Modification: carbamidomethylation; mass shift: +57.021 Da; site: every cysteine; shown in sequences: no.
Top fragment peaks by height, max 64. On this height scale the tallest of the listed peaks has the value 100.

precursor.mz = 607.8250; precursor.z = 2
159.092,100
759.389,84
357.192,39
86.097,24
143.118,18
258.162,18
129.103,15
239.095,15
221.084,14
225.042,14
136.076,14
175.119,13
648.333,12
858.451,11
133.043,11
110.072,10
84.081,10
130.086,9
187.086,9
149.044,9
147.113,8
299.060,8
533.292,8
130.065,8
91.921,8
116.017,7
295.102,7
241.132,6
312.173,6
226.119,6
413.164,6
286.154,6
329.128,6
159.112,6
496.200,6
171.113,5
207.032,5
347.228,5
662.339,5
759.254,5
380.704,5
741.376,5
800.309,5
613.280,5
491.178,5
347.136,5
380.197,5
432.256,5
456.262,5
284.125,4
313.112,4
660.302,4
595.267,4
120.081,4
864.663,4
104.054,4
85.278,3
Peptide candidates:
1) GIWVPEGETVK | 99%
PTMs: none; Formula: C56H87N13O17; Calculated monoisotopic mass: 1213.6343 Da; Cleavages seen: 7 of 10; Order taken from the database: G1-I2, G7-E8, T9-V10
Annotated peaks: imm K-NH3 (84.081) | imm L/I (86.097) | y1-H2O (129.103) | y1-NH3 (130.086) | a2 (143.118) | y1 (147.113) | imm W (159.092) | b2 (171.113) | int. WV-CO (258.162) | int. PEG (284.125) | int. WV (286.154) | y3 (347.228) | b3 (357.192) | y7²⁺ (380.197) | int. PEGE (413.164) | b4 (456.262) | y5 (533.292) | int. PEGETV (613.280) | y6 (662.339) | y7-H2O (741.376) | y7 (759.389) | y8 (858.451)

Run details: The biological material was derived from Homo sapiens. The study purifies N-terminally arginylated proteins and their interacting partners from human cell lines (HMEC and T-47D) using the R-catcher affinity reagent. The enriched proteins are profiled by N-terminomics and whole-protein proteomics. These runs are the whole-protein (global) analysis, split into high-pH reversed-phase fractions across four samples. Sample conditions: material: cell line lysate, R-catcher-enriched proteins; treatment: R-catcher pull-down (N-terminal arginylation binder); extract: whole-protein tryptic digest, high-pH RPLC fractionated; fraction: high-pH fraction 11. The proteins had been digested by trypsin. Instrument and fragmentation method: Q Exactive, HCD.